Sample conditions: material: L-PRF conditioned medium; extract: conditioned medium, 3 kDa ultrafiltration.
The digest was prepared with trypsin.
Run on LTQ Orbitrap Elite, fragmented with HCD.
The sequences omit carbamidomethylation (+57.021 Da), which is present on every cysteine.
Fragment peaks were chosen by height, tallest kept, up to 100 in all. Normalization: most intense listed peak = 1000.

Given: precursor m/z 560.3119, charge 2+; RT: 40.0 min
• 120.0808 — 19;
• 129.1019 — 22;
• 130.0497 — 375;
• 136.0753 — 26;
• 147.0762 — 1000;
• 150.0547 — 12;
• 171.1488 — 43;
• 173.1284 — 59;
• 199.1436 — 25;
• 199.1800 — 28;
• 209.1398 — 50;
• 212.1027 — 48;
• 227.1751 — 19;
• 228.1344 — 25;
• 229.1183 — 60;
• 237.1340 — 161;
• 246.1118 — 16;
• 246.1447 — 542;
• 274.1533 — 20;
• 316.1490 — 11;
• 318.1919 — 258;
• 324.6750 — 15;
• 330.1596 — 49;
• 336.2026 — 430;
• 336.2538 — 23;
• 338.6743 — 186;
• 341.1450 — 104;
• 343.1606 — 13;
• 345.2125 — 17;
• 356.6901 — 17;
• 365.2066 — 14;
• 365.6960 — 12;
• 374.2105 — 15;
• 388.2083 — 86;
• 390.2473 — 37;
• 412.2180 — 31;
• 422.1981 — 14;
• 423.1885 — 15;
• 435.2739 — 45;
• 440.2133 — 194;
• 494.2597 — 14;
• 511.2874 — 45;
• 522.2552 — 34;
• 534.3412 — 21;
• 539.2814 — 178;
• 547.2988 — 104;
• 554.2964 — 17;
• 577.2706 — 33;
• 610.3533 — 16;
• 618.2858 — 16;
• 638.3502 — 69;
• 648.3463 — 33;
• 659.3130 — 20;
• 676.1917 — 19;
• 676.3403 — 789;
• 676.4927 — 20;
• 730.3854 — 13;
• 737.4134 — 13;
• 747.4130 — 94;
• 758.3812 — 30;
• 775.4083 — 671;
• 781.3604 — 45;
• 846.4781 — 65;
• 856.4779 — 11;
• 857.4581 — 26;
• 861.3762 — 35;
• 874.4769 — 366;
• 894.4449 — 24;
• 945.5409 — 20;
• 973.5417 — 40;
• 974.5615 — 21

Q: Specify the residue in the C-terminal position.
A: Glutamine (Q).

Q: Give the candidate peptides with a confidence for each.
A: HVVPNEVVVQ
Certainty: 99%

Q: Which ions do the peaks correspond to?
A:
ion	m/z
y1-17	130.0497
y1	147.0762
internal VV-28	171.1488
internal VV	199.1436
a2	209.1398
internal PN	212.1027
y2-18	228.1344
y2-17	229.1183
b2	237.1340
y2	246.1447
b5^2+	274.1533
b3-18	318.1919
b6-17^2+	330.1596
b3	336.2026
b6^2+	338.6743
internal PNE	341.1450
internal NEV	343.1606
y3	345.2125
b7^2+	388.2083
internal VPNE	440.2133
internal PNEVV	539.2814
b5	547.2988
internal PNEVVV	638.3502
a6	648.3463
b6-17	659.3130
b6	676.3403
a7	747.4130
b7-17	758.3812
b7	775.4083
a8	846.4781
b8-17	857.4581
b8	874.4769
b9	973.5417

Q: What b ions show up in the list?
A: b2, b3, b5, b6, b7, b8 and b9.

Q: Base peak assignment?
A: The annotation at m/z 147.0762 is y1, which stands for the last residue (Q), charge 1+.